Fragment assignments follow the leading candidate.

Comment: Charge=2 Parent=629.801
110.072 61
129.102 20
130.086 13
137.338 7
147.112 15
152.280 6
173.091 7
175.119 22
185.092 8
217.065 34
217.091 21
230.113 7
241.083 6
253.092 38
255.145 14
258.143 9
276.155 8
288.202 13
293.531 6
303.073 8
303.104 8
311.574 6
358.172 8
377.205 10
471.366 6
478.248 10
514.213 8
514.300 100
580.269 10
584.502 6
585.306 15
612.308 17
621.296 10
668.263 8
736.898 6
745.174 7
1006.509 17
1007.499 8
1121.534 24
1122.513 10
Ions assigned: immonium H = 110.072; b2 = 253.092; y10 = 1121.534; y1-18 = 129.102; y9 = 1006.509; y1 = 147.112; y1-17 = 130.086; y4 = 478.248; y3 = 377.205; y2-18 = 258.143; b6 = 668.263; y2 = 276.155
Proposed sequence: HDAETNITTEK
Chance of being right: 0.99
Modified residues: none; Formula: C51H83N15O22; Explained intensity: 38%; Bond coverage: 7 of 10; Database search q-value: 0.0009; From protein: Kinesin-like protein KIF1A (KIF1A, Q12756); Organism: Homo sapiens; Residues the ladder does not order: A3-N6

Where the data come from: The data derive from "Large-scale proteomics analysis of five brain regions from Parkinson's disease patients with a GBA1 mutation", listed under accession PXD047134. The material is from Homo sapiens. Conditions of this sample: material: brain tissue; clinical group: idiopathic Parkinson's disease. The proteins underwent trypsin digestion. The measurements used Q Exactive HF as the mass spectrometer and HCD for fragmentation.